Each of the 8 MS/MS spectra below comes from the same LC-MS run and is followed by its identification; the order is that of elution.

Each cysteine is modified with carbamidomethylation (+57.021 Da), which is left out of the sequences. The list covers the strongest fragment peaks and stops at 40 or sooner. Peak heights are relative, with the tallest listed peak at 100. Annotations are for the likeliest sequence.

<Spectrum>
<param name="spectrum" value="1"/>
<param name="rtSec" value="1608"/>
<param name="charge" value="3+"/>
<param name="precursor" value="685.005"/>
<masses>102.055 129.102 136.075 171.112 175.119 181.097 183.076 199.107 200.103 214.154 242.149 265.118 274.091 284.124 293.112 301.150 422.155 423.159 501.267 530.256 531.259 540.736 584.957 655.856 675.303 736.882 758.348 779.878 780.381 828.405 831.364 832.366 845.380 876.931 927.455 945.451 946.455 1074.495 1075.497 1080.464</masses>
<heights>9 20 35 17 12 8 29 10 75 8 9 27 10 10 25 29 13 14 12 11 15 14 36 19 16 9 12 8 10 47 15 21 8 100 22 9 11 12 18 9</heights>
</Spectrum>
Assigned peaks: y4 501.267 | y6 +PC 758.348 | y7 +S 845.380 | y15^2 779.878 | y16^2 +P 828.405 | y17^2 +P 876.931 | y17^3 584.957 | y18^2 +T 927.455 | b2 +AQ 200.103 | b3 +T 301.150 | y1-H2O 129.102 | b2-NH3 183.076 | b3-NH3 284.124 | int. TP-CO 171.112 | int. TP-H2O 181.097 | int. TP 199.107 | immonium E 102.055 | y15^2 iso1 780.381
Suggested sequence: AQTPPGPSLSGSKSPCPQEK
Probability: 90%
Monoisotopic mass: 2051.9946 Da | Intensity explained: 58% | From protein: Serine/arginine repetitive matrix protein 2 (SRRM2, Q9UQ35) | Location: 1001-1020

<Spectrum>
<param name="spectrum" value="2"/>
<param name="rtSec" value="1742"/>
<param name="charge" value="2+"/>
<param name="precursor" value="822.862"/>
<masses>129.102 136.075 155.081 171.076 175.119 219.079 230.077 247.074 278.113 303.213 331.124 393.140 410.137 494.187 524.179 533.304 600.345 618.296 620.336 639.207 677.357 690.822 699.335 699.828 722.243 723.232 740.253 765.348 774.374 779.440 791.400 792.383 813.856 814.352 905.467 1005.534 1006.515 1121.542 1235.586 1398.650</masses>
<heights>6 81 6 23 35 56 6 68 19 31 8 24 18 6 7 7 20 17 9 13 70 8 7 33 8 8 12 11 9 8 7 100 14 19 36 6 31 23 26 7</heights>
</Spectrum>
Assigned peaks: y1 +R 175.119 | y2 +K 303.213 | y4 +TE 533.304 | y5 +S 620.336 | y6 +G 677.357 | y7 +N(+0.98) 792.383 | y8 +L 905.467 | y9 +T 1006.515 | y10 +D 1121.542 | y11 +N 1235.586 | y11^2 618.296 | y12 +Y 1398.650 | y12^2 699.828 | y13^2 +M 765.348 | b2 +DM 247.074 | b3 +Y 410.137 | b4 +N 524.179 | b5 +D 639.207 | b6 +T 740.253 | y7-H2O 774.374 | y12-H2O^2 690.822 | b6-H2O 722.243 | b6-NH3 723.232 | a2 219.079 | p-H2O^2 813.856 | p-NH3^2 814.352 | int. ND 230.077 | int. YN 278.113 | int. NDT 331.124 | int. YND 393.140 | int. YNDT 494.187 | immonium Y 136.075
Suggested sequence: DMYNDTLN(+0.98)GSTEKR
Probability: 99%
Monoisotopic mass: 1643.7097 Da | Intensity explained: 91% | From protein: KH domain-containing RNA-binding protein QKI (QKI, Q96PU8) | Location: 55-68

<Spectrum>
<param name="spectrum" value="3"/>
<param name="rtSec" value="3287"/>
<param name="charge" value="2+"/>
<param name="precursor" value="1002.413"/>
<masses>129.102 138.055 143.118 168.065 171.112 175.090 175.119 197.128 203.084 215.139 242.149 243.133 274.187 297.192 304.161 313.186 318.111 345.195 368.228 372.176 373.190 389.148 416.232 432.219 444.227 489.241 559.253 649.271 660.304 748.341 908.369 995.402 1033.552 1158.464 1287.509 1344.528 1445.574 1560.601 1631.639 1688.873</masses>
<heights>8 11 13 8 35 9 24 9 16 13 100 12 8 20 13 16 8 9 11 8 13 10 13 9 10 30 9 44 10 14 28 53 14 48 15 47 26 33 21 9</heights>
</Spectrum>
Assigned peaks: y1 +R 175.119 | y2 +E 304.161 | y3 +Q 432.219 | y4 +G 489.241 | y5 +C 649.271 | y6 +V 748.341 | y7 +C 908.369 | y8 +S 995.402 | y9 +Y 1158.464 | y10 +E 1287.509 | y11 +G 1344.528 | y12 +T 1445.574 | y13 +D 1560.601 | y14 +A 1631.639 | b2 +GL 171.112 | b3 +A 242.149 | b4 +M 373.190 | b5 +A 444.227 | b6 +D 559.253 | b7 +T 660.304 | a2 143.118 | a4 345.195 | a5 416.232 | int. AM-CO 175.090 | int. AM 203.084 | int. MAD 318.111 | int. AMAD 389.148
Suggested sequence: GLAMADTGEYSCVCGQER
Probability: 99%
Monoisotopic mass: 2002.8183 Da | Intensity explained: 82% | From protein: Obscurin (OBSCN, Q5VST9) | Location: 3597-3614

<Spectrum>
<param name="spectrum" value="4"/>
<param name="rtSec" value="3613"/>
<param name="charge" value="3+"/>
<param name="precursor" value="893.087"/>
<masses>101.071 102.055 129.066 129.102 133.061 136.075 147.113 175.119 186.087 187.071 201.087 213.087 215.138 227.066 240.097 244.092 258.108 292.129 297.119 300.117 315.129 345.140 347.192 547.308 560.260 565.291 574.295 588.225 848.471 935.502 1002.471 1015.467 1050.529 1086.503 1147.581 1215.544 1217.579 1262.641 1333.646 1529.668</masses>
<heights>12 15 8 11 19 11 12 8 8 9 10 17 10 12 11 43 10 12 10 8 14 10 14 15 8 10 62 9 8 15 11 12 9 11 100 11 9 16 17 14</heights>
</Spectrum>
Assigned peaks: y1 +K 147.113 | y3 +AE 347.192 | y5 +SL 547.308 | y8 +STL 848.471 | y9 +S 935.502 | y10 +D 1050.529 | y11 +P 1147.581 | y11^2 574.295 | y13 +GE 1333.646 | b2 +DQ 244.092 | b3 +T 345.140 | b5 +NE 588.225 | b9 1015.467 | b10 +A 1086.503 | b11 +E 1215.544 | b14 +QGE 1529.668 | y1-H2O 129.102 | y11-H2O^2 565.291 | b2-NH3 227.066 | int. QG 186.087 | int. EG 187.071 | int. AE 201.087 | int. PD 213.087 | int. TL 215.138 | int. EQ-H2O 240.097 | int. EQ 258.108 | int. EQG-H2O 297.119 | int. PDS 300.117 | int. EQG 315.129 | immonium Q 101.071 | immonium E 102.055
Suggested sequence: DQTNEGKELAEQGEPDSSTLSLAEK isolated at M+1
Probability: 90%
Monoisotopic mass: 2675.2410 Da | Intensity explained: 84% | From protein: Supervillin (SVIL, O95425) | Location: 794-818

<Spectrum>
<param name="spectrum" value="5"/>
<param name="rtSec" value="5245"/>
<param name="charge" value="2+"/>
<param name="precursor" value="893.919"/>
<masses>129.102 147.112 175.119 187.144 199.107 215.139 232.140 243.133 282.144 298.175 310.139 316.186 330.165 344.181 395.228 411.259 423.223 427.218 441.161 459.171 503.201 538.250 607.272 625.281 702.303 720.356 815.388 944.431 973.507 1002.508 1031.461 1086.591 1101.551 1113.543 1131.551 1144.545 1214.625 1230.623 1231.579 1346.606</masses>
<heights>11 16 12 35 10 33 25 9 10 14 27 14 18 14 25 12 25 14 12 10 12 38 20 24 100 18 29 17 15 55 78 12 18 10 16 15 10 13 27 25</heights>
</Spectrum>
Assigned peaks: y1 +R 175.119 | y2 +G 232.140 | y6 702.303 | y7 +L 815.388 | y8 +E 944.431 | y9 +S 1031.461 | y10 +I 1144.545 | y11 +S 1231.579 | y12 +D 1346.606 | b3-H2O 310.139 | b4-H2O 423.223 | b5-H2O 538.250 | b6-H2O 625.281 | a2 199.107 | int. TL-CO 187.144 | int. TL 215.139 | int. EL 243.133 | int. TLD 330.165 | int. PTLD 427.218
Suggested sequence: EPTLDSISELPEEDGR
Probability: 99%
Monoisotopic mass: 1785.8269 Da | Intensity explained: 63% | From protein: Obscurin (OBSCN, Q5VST9) | Location: 4752-4767

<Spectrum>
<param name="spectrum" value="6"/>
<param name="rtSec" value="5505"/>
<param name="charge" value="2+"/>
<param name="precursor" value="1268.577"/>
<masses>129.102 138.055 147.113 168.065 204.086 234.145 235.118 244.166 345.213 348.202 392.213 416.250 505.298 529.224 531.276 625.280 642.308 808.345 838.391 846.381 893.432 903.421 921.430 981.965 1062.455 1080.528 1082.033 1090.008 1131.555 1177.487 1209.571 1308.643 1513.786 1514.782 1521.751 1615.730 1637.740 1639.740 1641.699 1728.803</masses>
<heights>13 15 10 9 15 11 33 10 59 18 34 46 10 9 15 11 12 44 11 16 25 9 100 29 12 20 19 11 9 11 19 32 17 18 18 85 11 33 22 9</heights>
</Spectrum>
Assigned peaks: y1 +K 147.113 | y3 +PT 345.213 | y4 +A 416.250 | y5 +D 531.276 | y8 +AED 846.381 | y10 +TD 1062.455 | y11 +D 1177.487 | y15 1615.730 | y16 +I 1728.803 | y18^2 +PH 981.965 | y20^2 +SE 1090.008 | b7 808.345 | b8 +I 921.430 | b10 +PL 1131.555 | y1-H2O 129.102 | b8-H2O 903.421 | a8 893.432 | int. PH 235.118 | int. PHI 348.202
Suggested sequence: IEDSEPHIPLIDDTDAEDDAPTK
Probability: 99%
Monoisotopic mass: 2535.1500 Da | Intensity explained: 61% | From protein: Plasma membrane calcium-transporting ATPase 1 (ATP2B1, P20020) | Location: 1152-1174

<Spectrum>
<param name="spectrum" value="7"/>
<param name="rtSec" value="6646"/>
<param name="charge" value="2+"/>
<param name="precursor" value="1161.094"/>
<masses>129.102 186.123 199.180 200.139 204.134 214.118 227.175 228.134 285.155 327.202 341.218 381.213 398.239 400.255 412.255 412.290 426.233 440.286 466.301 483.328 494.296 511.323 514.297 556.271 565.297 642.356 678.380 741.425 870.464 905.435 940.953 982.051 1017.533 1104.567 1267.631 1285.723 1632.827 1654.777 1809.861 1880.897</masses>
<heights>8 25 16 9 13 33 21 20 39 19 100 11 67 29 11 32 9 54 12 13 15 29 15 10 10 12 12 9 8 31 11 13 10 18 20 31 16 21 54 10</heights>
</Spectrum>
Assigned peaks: y2 +GK 204.134 | y4 +PV 400.255 | y5 +N 514.297 | y6 +Q 642.356 | y7 +V 741.425 | y8 +E 870.464 | y9 +F 1017.533 | y10 +S 1104.567 | y11 +Y 1267.631 | y17 1809.861 | y17^2 905.435 | y18 +A 1880.897 | y18^2 940.953 | b2 +II 227.175 | b3 +N 341.218 | b4 +V 440.286 | b5 +A 511.323 | y1-H2O 129.102 | y2-H2O 186.123 | b5-NH3 494.296 | b7-NH3 678.380 | a2 199.180 | a4 412.290 | a5 483.328 | int. IN-CO 200.139 | int. NV 214.118 | int. IN 228.134 | int. NVA 285.155 | int. INV 327.202 | int. INVA 398.239
Suggested sequence: IINVAPSDSGVYSFEVQNPVGK isolated at M+1
Probability: 90%
Monoisotopic mass: 2319.1747 Da | Intensity explained: 84% | From protein: Titin (TTN, Q8WZ42) | Location: 8572-8593

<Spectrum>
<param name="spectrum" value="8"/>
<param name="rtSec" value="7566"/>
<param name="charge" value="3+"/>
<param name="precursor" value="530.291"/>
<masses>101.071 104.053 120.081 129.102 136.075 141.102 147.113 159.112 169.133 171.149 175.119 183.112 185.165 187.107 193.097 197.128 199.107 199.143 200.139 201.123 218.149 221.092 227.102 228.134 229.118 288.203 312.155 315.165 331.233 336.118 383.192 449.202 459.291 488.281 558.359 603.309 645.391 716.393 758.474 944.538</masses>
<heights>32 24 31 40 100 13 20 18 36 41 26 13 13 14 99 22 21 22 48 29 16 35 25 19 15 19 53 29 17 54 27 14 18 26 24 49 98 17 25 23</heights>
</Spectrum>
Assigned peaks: y1 +K 147.113 | y2 +A 218.149 | y3 +L 331.233 | y4 +Q 459.291 | y5 +V 558.359 | y6 +S 645.391 | y7 +I 758.474 | y9 +DA 944.538 | b2 +GY 221.092 | b3 +D 336.118 | b4 +L 449.202 | y1-H2O 129.102 | y2-H2O 200.139 | y2-NH3 201.123 | a2 193.097 | int. SV-CO 159.112 | int. PV-CO 169.133 | int. SV 187.107 | int. PV 197.128 | int. VQ 228.134 | int. DL 229.118 | int. PVD 312.155 | int. SVQ 315.165 | int. PVDA 383.192 | immonium Q 101.071 | immonium Y 136.075
Suggested sequence: GYDLPVDAISVQLAK
Probability: 99%
Monoisotopic mass: 1587.8508 Da | Intensity explained: 73% | From protein: Nebulin (NEB, P20929) | Location: 2283-2297

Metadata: The sample was prepared from Homo sapiens. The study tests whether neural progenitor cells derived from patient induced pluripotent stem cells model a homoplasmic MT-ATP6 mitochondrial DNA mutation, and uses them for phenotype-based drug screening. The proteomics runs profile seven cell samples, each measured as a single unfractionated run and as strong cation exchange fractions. Sample conditions: method: strong cation exchange fractionation; extract: strong cation exchange peptide fraction; fraction: SCX fraction 3. Digested with trypsin. Precursor fragmentation: HCD.